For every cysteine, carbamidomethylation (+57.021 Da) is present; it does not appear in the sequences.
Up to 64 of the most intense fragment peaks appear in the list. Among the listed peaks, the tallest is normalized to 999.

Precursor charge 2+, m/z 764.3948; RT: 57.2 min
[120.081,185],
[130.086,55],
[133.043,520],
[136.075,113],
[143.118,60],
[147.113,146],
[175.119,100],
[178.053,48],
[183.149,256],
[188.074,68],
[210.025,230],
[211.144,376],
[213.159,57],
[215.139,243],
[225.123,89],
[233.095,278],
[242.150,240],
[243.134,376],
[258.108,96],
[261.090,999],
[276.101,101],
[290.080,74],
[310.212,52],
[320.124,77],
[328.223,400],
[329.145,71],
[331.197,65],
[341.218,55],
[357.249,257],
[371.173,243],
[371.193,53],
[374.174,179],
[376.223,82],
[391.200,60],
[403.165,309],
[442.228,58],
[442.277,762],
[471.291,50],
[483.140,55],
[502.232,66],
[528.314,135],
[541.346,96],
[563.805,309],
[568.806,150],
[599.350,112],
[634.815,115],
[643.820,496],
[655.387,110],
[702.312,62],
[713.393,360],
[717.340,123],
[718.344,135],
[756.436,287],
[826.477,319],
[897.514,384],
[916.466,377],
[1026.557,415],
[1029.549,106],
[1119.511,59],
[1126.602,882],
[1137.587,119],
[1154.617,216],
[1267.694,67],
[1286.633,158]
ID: MEIQEAINAGNPIK
Confidence: 0.99
Close rivals: none found
Modifications: none
Theoretical neutral mass: 1526.7763 Da
Explained intensity: 34%
Backbone bonds with an ion: 11 of 13
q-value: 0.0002
Explained peaks: 130.086 y1-NH3; 147.113 y1; 233.095 a2; 261.090 b2; 329.145 internal-QEA; 357.249 y3; 371.193 internal-EIQ; 374.174 b3; 442.228 internal-IQEA; 471.291 y4; 502.232 b4; 528.314 y5; 568.806 y11-H2O²⁺; 599.350 y6; 702.312 b6; 713.393 y7; 826.477 y8; 897.514 y9; 1026.557 y10; 1137.587 y11-NH3; 1154.617 y11; 1267.694 y12

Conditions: Sample species: Porites lobata. Experimental condition: material: coral fragment; extract: host S9 post-mitochondrial protein fraction, tryptic digest. Peptides were produced with trypsin as the protease. Fragmentation by HCD; spectra measured on Q Exactive.